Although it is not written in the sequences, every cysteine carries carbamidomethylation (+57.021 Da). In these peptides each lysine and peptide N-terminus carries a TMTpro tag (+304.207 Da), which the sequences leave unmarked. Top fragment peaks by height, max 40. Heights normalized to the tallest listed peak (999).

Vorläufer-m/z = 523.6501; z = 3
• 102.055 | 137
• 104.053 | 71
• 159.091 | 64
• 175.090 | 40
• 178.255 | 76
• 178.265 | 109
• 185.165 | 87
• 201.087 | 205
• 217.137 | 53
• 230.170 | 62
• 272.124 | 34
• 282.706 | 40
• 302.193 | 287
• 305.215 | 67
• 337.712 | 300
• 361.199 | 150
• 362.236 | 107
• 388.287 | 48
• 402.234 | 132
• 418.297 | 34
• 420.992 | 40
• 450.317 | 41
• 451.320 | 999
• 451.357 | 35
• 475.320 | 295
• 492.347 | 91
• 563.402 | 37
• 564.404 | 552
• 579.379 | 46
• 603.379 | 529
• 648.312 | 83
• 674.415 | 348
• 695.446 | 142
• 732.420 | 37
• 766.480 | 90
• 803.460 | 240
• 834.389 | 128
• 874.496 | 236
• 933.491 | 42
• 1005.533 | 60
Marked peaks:
y1	451.320
y2	564.404
b3	603.379
b4	674.415
b2	475.320
b5	803.460
b6	874.496
internal-AE	201.087
y3	695.446
imm. E	102.055
b1	362.236
y4	766.480
imm. M	104.053
cleaved tag	305.215
b7	1005.533
y2²⁺	282.706
internal-AEA	272.124
Candidates:
- GLQAEAMLK, 99%
Elemental formula: C57[13C]14H123N13[15N]4O19S | Theoretical neutral mass: 1567.9253 Da | Precursor mass error: +2.0 ppm | Bond coverage: 8 of 8 | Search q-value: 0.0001 | Protein: Guanylate-binding protein 2 (Gbp2, Q9Z0E6) | Position in protein: 452-460 | Organism: Mus musculus | Order not shown by the fragments: none

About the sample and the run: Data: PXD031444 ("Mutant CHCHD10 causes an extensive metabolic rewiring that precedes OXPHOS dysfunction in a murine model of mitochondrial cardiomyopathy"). The biological source of the sample is Mus musculus. Sample conditions: material: heart. Enzyme used for proteolysis: trypsin. Acquisition: HCD on Orbitrap Fusion Lumos.